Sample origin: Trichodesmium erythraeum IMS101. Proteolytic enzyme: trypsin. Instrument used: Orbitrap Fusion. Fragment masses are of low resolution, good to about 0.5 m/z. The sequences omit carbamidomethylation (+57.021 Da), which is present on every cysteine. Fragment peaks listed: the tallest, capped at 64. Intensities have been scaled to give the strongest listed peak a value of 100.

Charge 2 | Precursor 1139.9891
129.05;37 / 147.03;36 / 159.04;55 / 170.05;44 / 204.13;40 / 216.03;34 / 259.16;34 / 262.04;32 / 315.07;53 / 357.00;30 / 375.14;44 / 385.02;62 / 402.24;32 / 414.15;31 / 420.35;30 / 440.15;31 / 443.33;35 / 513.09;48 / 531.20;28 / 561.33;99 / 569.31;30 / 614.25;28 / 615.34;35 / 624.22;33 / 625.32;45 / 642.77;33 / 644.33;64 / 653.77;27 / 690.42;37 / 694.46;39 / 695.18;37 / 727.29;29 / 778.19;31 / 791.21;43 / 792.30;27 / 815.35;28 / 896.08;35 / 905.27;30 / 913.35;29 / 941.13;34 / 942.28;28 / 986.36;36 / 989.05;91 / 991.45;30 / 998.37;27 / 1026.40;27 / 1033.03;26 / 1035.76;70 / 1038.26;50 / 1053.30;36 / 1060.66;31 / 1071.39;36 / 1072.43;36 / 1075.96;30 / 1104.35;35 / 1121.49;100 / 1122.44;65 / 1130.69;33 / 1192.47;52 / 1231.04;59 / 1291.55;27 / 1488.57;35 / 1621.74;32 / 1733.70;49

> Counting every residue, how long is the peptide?
Peptide length = 20 residues.

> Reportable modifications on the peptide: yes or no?
The answer is no.

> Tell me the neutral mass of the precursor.
First m/z − 1.00728, then × 2: 2277.964 Da.

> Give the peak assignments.
147.03 is y1 +K; 262.04 is y2 +D; 375.14 is y3 +L; 561.33 is y5 +AD; 690.42 is y6 +E; 791.21 is y7 +T; 905.27 is y8 +N; 1121.49 is y10 +SE; 1192.47 is y11 +A; 216.03 is b2 +TN; 402.24 is b3 +W; 1488.57 is b13; 129.05 is y1-H2O; 385.02 is b3-NH3; 513.09 is b4-NH3; 1130.69 is prec-H2O²⁺; 159.04 is imm W; 792.30 is y7 M+1; 1122.44 is y10 M+1

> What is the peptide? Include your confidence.
TNWQEDANQASENTEADLDK
Assignment confidence: almost certain

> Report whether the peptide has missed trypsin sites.
Missed sites: 0.

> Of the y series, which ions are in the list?
y1, y2, y3, y5, y6, y7, y8, y10 and y11.

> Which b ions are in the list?
b2, b3 and b13.

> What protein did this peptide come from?
DUF3110 domain-containing protein (Tery_0341, Q119L0), residues 92 to 111.